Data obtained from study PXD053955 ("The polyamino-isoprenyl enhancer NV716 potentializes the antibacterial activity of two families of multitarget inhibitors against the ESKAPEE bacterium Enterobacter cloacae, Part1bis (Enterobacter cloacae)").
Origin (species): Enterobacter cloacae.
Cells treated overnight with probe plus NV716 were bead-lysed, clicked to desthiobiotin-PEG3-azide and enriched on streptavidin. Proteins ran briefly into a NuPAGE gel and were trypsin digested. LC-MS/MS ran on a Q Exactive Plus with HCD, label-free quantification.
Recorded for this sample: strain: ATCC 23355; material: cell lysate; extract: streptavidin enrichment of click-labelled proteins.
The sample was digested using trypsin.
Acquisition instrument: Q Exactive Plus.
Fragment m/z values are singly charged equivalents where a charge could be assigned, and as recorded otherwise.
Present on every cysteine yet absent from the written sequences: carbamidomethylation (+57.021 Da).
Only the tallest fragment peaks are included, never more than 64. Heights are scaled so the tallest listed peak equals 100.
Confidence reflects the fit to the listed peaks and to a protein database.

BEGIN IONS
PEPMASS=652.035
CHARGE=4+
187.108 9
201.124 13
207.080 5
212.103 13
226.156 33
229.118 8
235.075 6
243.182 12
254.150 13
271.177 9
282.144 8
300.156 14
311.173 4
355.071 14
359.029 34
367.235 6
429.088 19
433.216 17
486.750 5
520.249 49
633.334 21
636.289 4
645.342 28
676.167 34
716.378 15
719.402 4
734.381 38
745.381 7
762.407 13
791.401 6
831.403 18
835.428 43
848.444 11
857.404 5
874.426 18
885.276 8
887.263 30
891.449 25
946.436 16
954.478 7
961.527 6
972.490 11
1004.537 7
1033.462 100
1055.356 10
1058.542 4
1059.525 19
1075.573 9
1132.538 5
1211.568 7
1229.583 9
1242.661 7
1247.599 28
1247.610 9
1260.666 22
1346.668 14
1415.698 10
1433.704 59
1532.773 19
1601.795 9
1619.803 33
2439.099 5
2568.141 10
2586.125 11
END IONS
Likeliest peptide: M[+15.9949]SGECAPNVSVSVSTSHTTISGGGSR + an aluminium ion in place of three protons (+23.958 Da) (site open)
Match confidence: 90%
Other possibilities: nothing close
From protein: Keratin, type II cytoskeletal 1 (KRT1, P04264)
Location: 493-518
Species: Homo sapiens
Observed mass: 2604.111 Da
Fragment assignments: 187.11 -> internal-VS; 201.12 -> internal-IS; 207.08 -> a2; 212.10 -> internal-PN; 235.08 -> b2; 311.17 -> internal-PNV; 433.22 -> y5; 486.75 -> y10++; 520.25 -> y6; 633.33 -> y7; 676.17 -> b6; 716.38 -> y8-H2O; 734.38 -> y8; 835.43 -> y9; 887.26 -> b8; 954.48 -> y10-H2O; 972.49 -> y10; 1055.36 -> b10-H2O; 1059.53 -> y11; 1229.58 -> y13-H2O; 1247.60 -> y13; 1346.67 -> y14; 1415.70 -> y15-H2O; 1433.70 -> y15; 1532.77 -> y16; 1601.80 -> y17-H2O; 1619.80 -> y17